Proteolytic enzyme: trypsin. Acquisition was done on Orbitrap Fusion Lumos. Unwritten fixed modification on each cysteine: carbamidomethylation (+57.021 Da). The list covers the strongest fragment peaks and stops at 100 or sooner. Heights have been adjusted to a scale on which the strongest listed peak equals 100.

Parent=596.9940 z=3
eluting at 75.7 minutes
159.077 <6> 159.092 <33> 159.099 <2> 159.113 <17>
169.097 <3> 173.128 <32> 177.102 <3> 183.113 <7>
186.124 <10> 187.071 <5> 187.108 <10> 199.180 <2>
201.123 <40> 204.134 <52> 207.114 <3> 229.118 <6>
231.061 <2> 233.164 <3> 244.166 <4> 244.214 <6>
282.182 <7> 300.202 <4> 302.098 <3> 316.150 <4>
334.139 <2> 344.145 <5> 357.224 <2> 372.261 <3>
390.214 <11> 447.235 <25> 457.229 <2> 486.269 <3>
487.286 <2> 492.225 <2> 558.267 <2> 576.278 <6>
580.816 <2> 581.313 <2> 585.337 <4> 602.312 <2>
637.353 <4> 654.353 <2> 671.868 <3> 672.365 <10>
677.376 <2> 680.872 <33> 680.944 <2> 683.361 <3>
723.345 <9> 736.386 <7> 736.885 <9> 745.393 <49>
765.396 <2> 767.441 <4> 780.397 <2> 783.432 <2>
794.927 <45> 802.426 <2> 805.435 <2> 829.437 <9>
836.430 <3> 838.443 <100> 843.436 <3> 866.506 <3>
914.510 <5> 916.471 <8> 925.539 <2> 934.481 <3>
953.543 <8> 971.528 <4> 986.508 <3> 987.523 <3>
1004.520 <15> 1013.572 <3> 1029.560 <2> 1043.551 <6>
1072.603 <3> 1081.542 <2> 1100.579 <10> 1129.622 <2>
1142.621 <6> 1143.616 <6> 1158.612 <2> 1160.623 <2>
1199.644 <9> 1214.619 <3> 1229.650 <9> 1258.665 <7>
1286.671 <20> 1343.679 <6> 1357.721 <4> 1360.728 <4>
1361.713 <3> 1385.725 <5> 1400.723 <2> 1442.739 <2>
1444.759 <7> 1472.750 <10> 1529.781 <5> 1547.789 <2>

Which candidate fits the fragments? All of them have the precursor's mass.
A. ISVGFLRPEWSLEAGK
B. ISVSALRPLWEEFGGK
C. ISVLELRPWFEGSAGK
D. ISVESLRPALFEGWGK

Select D (ISVESLRPALFEGWGK).

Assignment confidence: 99%
Assigned peaks: 838.443 y15++, 204.134 y2, 745.393 y13++, 794.927 y14++, 201.123 b2, 680.872 y12++, 159.092 imm. W, 173.128 a2, 447.235 y4, 1004.520 y9, 390.214 y3, 1472.750 y13-NH3, 187.108 y2-NH3, 186.124 y2-H2O, 672.365 y12-NH3++, 723.345 y6, 829.437 y15-H2O++, 736.885 y13-NH3++, 953.543 b9, 736.386 y13-H2O++, 282.182 b3-H2O, 183.113 b2-H2O, 576.278 y5, 1143.616 y10-H2O 13C, 159.077 internal EG-CO, 1142.621 y10-H2O, 229.118 internal VE, 187.071 internal EG, 637.353 y11++, 1360.728 y12, 316.150 internal SVE, 767.441 b7-H2O, 486.269 internal ESLR, 986.508 y9-H2O, 671.868 b12++, 836.430 y7, 169.097 internal PA, 558.267 y5-H2O, 357.224 internal SLR, 334.139 internal FEG, 1160.623 y10, 581.313 y10++ 13C, 580.816 y10++